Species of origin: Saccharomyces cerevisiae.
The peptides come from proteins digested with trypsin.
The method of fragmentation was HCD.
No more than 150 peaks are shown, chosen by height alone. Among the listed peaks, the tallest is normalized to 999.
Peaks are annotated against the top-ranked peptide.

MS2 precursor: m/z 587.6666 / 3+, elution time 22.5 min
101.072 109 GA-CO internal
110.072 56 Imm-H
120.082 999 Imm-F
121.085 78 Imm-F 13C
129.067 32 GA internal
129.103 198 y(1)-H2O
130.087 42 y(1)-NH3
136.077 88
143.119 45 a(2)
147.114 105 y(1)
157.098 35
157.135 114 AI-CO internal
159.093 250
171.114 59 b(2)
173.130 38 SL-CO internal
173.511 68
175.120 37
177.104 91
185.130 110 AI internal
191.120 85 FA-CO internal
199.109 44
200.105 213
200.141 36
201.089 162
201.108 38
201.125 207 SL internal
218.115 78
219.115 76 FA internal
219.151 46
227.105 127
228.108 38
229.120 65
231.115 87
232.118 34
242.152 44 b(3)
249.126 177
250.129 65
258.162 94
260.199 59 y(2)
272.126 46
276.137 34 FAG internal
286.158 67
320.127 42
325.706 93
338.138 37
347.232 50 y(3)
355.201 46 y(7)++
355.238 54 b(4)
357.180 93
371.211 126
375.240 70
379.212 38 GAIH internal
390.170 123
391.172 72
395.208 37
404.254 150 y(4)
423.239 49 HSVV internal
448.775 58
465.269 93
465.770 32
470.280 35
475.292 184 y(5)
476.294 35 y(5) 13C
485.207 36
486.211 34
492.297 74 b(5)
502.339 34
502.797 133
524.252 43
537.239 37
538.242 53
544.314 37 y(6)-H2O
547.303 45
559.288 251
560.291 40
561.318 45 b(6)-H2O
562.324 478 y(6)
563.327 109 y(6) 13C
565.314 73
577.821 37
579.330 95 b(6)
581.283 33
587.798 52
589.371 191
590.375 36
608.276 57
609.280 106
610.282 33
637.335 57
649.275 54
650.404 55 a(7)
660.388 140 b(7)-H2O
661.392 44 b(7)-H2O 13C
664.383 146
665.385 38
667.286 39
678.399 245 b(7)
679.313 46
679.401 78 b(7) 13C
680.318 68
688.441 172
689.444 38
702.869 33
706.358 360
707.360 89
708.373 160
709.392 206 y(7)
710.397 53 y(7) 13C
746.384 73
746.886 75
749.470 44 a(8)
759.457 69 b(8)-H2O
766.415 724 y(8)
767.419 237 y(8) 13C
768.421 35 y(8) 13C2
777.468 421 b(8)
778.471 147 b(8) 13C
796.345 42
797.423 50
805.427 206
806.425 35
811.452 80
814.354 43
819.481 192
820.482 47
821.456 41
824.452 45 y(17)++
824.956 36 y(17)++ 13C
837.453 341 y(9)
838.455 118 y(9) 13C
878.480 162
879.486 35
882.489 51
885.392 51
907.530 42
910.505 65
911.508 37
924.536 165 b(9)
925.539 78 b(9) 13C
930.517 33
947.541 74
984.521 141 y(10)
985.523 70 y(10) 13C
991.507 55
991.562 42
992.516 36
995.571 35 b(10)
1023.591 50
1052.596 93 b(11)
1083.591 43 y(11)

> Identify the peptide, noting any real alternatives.
IGAIHSVVFAGFSAGSLK
Confidence: confident

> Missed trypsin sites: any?
None.

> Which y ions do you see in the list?
y1, y2, y3, y4, y5, y6, y7, y8, y9, y10, y11 and y17.

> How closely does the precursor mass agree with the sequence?
The calculated m/z equals 587.6613; accordingly, the error equals +9.0 ppm.

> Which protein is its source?
Acetyl-coenzyme A synthetase 2 (ACS2, P52910), residues 170 to 187.